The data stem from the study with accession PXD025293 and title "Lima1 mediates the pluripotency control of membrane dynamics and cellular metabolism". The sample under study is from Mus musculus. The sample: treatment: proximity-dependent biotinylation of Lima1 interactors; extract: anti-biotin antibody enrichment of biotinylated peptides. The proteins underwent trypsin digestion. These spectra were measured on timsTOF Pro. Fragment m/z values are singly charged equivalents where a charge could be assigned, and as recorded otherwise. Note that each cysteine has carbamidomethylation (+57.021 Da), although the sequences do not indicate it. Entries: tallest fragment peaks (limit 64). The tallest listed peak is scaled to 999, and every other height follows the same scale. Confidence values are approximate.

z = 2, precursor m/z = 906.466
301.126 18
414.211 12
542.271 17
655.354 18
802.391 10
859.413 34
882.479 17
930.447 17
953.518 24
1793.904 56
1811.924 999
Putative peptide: HYLQLNLAGPAEQETK
Confidence: probable
Modifications: none
Elemental formula: C80H126N22O26
Cleavages seen: 7 of 15
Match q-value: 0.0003
Organism: Mus musculus
Neutral mass: 1810.917 Da
Residues whose order the peaks leave open: H1-Y2, N6-L7, P10-K16
Fragment assignments: 301.126 = b2+, 414.211 = b3+, 542.271 = b4+, 655.354 = b5+, 802.391 = y7+, 859.413 = y8+, 882.479 = b7+, 930.447 = y9+, 953.518 = b8+, 1811.924 = p+